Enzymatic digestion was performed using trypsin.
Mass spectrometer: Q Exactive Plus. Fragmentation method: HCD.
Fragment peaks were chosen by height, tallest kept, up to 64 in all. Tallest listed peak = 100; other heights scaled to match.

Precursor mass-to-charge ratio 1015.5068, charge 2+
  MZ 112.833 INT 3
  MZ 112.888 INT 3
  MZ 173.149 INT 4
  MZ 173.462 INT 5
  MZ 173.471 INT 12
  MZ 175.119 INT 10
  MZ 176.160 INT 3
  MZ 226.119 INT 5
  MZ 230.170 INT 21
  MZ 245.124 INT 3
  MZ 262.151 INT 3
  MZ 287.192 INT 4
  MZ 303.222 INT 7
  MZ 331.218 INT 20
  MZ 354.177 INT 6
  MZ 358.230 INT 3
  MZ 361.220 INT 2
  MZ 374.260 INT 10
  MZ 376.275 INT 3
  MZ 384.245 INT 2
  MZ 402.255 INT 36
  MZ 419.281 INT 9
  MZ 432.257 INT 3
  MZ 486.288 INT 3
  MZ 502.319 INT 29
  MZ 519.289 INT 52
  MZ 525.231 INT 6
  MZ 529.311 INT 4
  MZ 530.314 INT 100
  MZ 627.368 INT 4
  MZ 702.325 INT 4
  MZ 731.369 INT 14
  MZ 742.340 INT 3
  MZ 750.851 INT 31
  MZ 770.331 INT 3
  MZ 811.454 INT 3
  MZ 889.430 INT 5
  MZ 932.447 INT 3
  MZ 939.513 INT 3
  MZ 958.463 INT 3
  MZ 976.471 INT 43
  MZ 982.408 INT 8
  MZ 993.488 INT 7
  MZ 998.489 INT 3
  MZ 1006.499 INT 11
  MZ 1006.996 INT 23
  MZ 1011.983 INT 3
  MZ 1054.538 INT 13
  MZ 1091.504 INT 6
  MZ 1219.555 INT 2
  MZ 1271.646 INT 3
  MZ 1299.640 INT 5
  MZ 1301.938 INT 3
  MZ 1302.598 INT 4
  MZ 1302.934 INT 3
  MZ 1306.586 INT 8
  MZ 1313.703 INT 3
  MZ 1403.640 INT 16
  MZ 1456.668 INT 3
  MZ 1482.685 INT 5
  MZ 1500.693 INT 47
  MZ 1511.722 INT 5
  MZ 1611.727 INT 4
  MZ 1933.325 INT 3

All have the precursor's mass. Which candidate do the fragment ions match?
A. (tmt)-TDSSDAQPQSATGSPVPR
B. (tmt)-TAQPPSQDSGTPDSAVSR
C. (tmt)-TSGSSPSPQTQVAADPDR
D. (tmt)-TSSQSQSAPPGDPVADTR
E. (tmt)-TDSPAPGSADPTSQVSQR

B - (tmt)-TAQPPSQDSGTPDSAVSR.

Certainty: 99%
Fragment matches: y1+ at 175.119 | y2+ at 262.151 | y3+ at 361.220 | y4+ at 432.257 | y5+ at 519.289 | y7+ at 731.369 | y9+ at 889.430 | y10+ at 976.471 | y11+ at 1091.504 | y12+ at 1219.555 | y13+ at 1306.586 | y14+ at 1403.640 | y14++ at 702.325 | y15+ at 1500.693 | y15++ at 750.851 | b1+ at 331.218 | b2+ at 402.255 | b3+ at 530.314 | b4+ at 627.368 | b6+ at 811.454 | b7+ at 939.513 | b8+ at 1054.538 | b11+ at 1299.640 | b13+ at 1511.722 | y2-NH3+ at 245.124 | y10-H2O+ at 958.463 | y15-H2O+ at 1482.685 | y15-NH3++ at 742.340 | y16-NH3+ at 1611.727 | b2-H2O+ at 384.245 | a1+ at 303.222 | a2+ at 374.260 | a3+ at 502.319 | a11+ at 1271.646 | precursor-H2O++ at 1006.499 | precursor-NH3++ at 1006.996 | internal-QP at 226.119 | internal-PPSQD at 525.231 | tag ion at 230.170